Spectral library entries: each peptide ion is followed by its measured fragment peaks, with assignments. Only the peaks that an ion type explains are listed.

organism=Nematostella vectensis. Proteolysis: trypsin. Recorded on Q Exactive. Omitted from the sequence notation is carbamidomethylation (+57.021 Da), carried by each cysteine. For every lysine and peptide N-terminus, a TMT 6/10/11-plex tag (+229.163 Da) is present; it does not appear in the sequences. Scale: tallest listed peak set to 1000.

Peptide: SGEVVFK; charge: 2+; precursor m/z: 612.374
[
120.080	64 F immonium
230.169	1000 whole tag
289.206	72 a1
317.201	160 b1
346.227	24 a2
374.222	54 b2
376.274	500 y1
475.270	115 a3
503.264	456 b3
523.342	387 y2
574.338	110 a4
602.333	422 b4
603.365	101 precursor-H2O++
622.409	294 y3
673.406	67 a5
701.400	437 b5
721.477	167 y4
820.473	43 a6
848.466	163 b6
850.522	37 y5
907.543	147 y6
]
Confidence in the match: 99%

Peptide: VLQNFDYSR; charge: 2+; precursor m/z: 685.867
[
101.071	32 Q immonium
112.087	109 R-NH3 immonium
120.081	222 F immonium
136.075	440 Y immonium
157.108	31 y1-H2O
158.092	164 y1-NH3
175.118	610 y1
223.107	36 internal-YS-CO
230.169	1000 whole tag
242.149	49 internal-LQ
245.124	195 y2-NH3
251.102	83 internal-YS
262.118	50 internal-NF
262.150	78 y2
301.242	373 a1
329.237	532 b1
356.191	38 internal-LQN
377.144	39 internal-NFD
390.176	49 internal-QNF
407.202	49 y3-H2O
414.326	44 a2
425.213	990 y3
442.321	309 b2
505.201	40 internal-QNFD
523.212	37 y4-NH3
540.240	43 y4
542.385	44 a3
570.379	256 b3
784.324	47 y6-NH3
801.350	99 y6
803.495	55 a5
831.490	70 b5
911.394	33 y7-H2O
929.405	114 y7
929.490	54 b6-NH3
946.515	638 b6
1042.491	383 y8
1081.586	31 a7
1109.579	65 b7
]
Confidence in the match: 99%

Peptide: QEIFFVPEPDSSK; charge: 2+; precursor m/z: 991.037
[
120.081	79 F immonium
199.107	26 internal-PE-CO
227.102	61 internal-PE
230.169	947 whole tag
295.142	32 internal-FF
330.232	174 a1
358.227	389 b1
376.274	296 y1
459.275	164 a2
463.306	144 y2
487.270	954 b2
532.328	28 y3-H2O
550.338	704 y3
572.359	165 a3
600.353	610 b3
665.365	36 y4
719.425	107 a4
744.408	40 y5-H2O
747.421	717 b4
762.416	761 y5
866.493	199 a5
873.450	30 y6-H2O
891.458	45 y6
894.488	789 b5
965.564	81 a6
970.500	65 y7-H2O
988.511	1000 y7
993.557	389 b6
1087.581	130 y8
1219.649	32 b8
1234.646	70 y9
1381.713	68 y10
]
Confidence in the match: 99%

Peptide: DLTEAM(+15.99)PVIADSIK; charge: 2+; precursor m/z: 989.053
[
230.169	1000 whole tag
317.201	48 a1
345.196	289 b1
376.274	405 y1
430.285	94 a2
458.279	149 b2
489.358	98 y2
559.326	133 b3
576.389	444 y3
670.360	57 b4-H2O
688.369	309 b4
691.416	108 y4
731.411	71 a5
759.405	392 b5
762.452	171 y5
842.443	284 b6-CH4SO
875.536	101 y6
906.439	142 b6
1038.564	109 b8-CH4SO
1071.657	384 y8
1151.644	73 b9-CH4SO
1154.693	122 y9-CH4SO
1225.729	105 y10-CH4SO
1337.706	82 b11-CH4SO
1354.770	51 y11-CH4SO
]
Confidence in the match: 99%

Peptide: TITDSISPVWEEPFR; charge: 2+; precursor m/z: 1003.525
[
102.055	85 E immonium
120.081	105 F immonium
158.092	75 y1-NH3
159.091	203 W immonium
175.118	429 y1
217.133	113 internal-PF-CO
230.169	1000 whole tag
245.127	93 internal-PF
303.222	258 a1
305.159	104 y2-NH3
316.128	71 internal-WE
331.216	754 b1
402.212	365 y3-NH3
416.305	158 a2
419.238	757 y3
444.300	348 b2
545.348	150 b3
548.281	353 y4
660.376	738 b4
747.405	325 b5
832.494	93 a6
842.478	79 b6-H2O
860.489	233 b6
863.401	89 y6
929.510	107 b7-H2O
947.520	339 b7
1059.521	225 y8
1143.642	162 b9
1146.557	439 y9
1259.636	94 y10
1346.669	556 y11
1461.694	131 y12
1562.742	222 y13
1587.806	75 b12
1675.825	156 y14
]
Confidence in the match: 99%

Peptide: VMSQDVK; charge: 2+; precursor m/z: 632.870
[
230.169	1000 whole tag
301.242	302 a1
329.237	424 b1
331.124	26 internal-SQD
376.274	360 y1
432.283	29 a2
460.278	182 b2
475.343	517 y2
519.314	23 a3
547.309	87 b3
590.369	132 y3
647.374	30 a4
675.367	65 b4
701.401	19 y4-NH3
718.424	72 y4
790.393	508 b5
805.458	184 y5
861.471	22 a6
889.461	108 b6
936.498	301 y6
]
Confidence in the match: 99%